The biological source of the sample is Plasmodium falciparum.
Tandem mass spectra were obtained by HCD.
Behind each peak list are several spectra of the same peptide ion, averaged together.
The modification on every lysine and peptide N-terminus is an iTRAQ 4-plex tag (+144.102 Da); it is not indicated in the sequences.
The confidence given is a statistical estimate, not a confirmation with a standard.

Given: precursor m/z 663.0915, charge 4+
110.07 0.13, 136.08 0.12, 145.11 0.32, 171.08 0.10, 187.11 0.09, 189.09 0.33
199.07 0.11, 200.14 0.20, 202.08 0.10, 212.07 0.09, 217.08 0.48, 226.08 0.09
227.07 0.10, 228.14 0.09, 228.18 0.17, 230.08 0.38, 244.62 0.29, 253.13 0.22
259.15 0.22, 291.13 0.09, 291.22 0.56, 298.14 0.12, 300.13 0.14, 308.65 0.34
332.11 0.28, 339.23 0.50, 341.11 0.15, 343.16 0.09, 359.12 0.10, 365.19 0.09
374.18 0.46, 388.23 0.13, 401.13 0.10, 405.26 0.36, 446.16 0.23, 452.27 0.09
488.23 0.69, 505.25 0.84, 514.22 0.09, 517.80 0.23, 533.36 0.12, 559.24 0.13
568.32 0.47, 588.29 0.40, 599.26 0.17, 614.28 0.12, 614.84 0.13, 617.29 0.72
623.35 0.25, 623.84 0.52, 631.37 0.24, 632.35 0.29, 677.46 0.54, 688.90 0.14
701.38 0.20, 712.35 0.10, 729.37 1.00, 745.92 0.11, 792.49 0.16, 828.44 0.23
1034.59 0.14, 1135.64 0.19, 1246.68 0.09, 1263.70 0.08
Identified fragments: intact tag = 145.11 | int VS = 187.11 | int SE-28 = 189.09 | int SE-18 = 199.07 | int NI-28 = 200.14 | int DN-28 = 202.08 | int SE = 217.08 | int NI = 228.14 | int DN = 230.08 | b1 = 259.15 | y1 = 291.22 | int SED = 332.11 | y3^2 = 339.23 | int EDN-18 = 341.11 | int DNI = 343.16 | int EDN = 359.12 | b2 = 374.18 | y2-17 = 388.23 | y2 = 405.26 | int SEDN = 446.16 | y5-17^2 = 452.27 | b3 = 488.23 | y6^2 = 517.80 | y7^2 = 568.32 | b4-17 = 599.26 | y8-18^2 = 623.35 | y8-17^2 = 623.84 | y8^2 = 632.35 | y3 = 677.46 | y9^2 = 688.90 | a5 = 701.38 | b5-17 = 712.35 | b5 = 729.37 | y10^2 = 745.92 | y4 = 792.49 | b6 = 828.44 | y6 = 1034.59 | y7 = 1135.64 | y8-17 = 1246.68 | y8 = 1263.70
Putative peptide: NDNQLVSEDNIQTNQDKNK
P(correct): 0.99
Share of listed intensity explained: 69%
Bond coverage: 14 of 18
Order taken from the database: Q4-L5, S7-D9, N14-Q15